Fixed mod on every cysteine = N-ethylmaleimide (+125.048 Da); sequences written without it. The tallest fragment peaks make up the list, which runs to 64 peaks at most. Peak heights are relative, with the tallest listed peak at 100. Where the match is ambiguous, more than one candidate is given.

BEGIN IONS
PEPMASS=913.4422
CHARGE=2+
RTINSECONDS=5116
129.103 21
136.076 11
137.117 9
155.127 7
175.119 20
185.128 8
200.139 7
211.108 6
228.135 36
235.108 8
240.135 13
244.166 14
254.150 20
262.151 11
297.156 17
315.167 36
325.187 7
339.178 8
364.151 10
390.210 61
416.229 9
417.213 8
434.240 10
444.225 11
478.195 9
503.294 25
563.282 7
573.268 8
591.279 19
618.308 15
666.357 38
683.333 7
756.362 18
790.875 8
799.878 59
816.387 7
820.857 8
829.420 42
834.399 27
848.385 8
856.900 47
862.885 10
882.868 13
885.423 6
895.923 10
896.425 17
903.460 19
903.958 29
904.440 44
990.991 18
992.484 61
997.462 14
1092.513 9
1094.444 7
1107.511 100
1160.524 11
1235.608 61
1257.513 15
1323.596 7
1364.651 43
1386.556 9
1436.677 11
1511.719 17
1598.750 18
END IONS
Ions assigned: 1107.511 is y9, 390.210 is y4, 992.484 is y8, 1235.608 is y10, 799.878 is y13^2, 856.900 is y14^2, 904.440 is precursor-H2O^2, 1364.651 is y11, 829.420 is y7, 666.357 is y6, 228.135 is b2, 315.167 is b3, 834.399 is b7, 503.294 is y5, 175.119 is y1, 591.279 is b5, 756.362 is y12^2, 1598.750 is y13, 1511.719 is y12, 297.156 is b3-H2O, 618.308 is y10^2, 997.462 is b8, 262.151 is y2, 136.076 is imm Y, 1160.524 is b9, 1436.677 is b11, 444.225 is b4-H2O, 364.151 is int. SFE, 478.195 is int. NSFE, 848.385 is y14-NH3^2, 790.875 is y13-H2O^2, 573.268 is b5-H2O, 235.108 is int. SF, 1323.596 is b10, 200.139 is a2, 563.282 is a5, 816.387 is b7-H2O, 211.108 is b2-NH3
Ranked matches:
1) LNSFEKDYYYIGASR [very strong]
PTMs: none
Formula: C84H120N20O26
Theoretical neutral mass: 1824.8683 Da
Explained intensity: 76%
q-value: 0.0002
Organism: Drosophila melanogaster
Precursor neutral mass: 1824.870 Da

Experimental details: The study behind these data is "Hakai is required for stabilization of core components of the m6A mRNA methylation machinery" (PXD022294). The sample was sourced from Drosophila melanogaster. Experimental condition: strain: S2R+; material: cells; silac mix: Hakai knockdown (heavy) vs lacZ control knockdown (light), forward. Protease used: trypsin. Data were collected with HCD fragmentation on Q Exactive Plus.